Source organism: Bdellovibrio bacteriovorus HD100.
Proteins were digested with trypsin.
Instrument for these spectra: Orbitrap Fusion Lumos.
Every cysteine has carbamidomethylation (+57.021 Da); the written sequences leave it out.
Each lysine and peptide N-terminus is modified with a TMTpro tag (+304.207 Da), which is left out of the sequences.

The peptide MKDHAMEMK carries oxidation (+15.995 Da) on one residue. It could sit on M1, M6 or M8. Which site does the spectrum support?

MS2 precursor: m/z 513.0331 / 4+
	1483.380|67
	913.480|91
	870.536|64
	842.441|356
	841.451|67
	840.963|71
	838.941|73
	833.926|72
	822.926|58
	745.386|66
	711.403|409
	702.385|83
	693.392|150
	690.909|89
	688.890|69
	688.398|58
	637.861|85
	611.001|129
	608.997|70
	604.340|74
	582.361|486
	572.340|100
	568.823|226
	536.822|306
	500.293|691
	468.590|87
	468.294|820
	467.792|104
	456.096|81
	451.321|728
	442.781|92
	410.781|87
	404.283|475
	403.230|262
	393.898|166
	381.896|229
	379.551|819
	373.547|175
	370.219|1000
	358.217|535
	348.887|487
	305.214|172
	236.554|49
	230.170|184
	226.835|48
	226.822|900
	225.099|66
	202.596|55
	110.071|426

The site is M1, that is, M(+15.99)KDHAMEMK. The observation of b4(3+) at 379.551, b3(2+) at 500.293 and y4 at 842.441 is consistent with M1 and inconsistent with M6. Checked against b4(3+) at 379.551, b3(2+) at 500.293 and y2 at 582.361: M1 fits, no fit for M8.

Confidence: confident, 99%
Matched peaks:
| m/z | ion |
|---|---|
| 451.321 | y1 |
| 582.361 | y2 |
| 711.403 | y3 |
| 842.441 | y4 |
| 913.480 | y5 |
| 442.781 | b2(2+) |
| 500.293 | b3(2+) |
| 568.823 | b4(2+) |
| 379.551 | b4(3+) |
| 604.340 | b5(2+) |
| 403.230 | b5(3+) |
| 693.392 | y3-H2O |
| 110.071 | immonium H |
| 305.214 | intact tag |